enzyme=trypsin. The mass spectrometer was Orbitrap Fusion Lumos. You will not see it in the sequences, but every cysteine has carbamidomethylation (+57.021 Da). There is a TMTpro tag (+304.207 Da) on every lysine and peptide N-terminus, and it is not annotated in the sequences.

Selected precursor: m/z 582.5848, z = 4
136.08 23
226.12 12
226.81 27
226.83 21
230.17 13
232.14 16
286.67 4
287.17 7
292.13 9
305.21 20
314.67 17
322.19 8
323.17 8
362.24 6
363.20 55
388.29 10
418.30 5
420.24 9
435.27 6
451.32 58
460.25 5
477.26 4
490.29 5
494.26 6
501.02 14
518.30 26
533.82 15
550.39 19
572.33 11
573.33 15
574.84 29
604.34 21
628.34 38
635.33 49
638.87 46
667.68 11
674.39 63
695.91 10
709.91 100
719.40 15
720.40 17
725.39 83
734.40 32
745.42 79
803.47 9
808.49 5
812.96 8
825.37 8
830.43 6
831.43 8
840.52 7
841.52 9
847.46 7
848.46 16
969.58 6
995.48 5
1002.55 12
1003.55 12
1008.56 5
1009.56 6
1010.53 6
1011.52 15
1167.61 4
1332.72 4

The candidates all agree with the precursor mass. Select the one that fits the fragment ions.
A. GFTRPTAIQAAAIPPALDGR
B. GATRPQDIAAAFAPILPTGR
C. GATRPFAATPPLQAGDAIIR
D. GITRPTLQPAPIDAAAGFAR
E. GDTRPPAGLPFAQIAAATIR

Answer: A

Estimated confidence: firm
Peak assignments: 232.14 (y(2)); 460.25 (y(4)); 628.34 (y(6)); 314.67 (y(6)^2+); 725.39 (y(7)); 363.20 (y(7)^2+); 573.33 (y(17)^3+); 362.24 (b(1)); 518.30 (b(7)^2+); 574.84 (b(8)^2+); 638.87 (b(9)^2+); 674.39 (b(10)^2+); 709.91 (b(11)^2+); 745.42 (b(12)^2+); 494.26 (int. PPALD); 305.21 (intact tag)
Looks chimeric with: DGTGVYQFHIFR [z=3] - 322.19 (y(2)); 435.27 (y(3)); 477.26 (b(2)); 572.33 (y(4)); 635.33 (b(4)); 719.40 (y(5)); 734.40 (b(5)); 847.46 (y(6)); 1010.53 (y(7))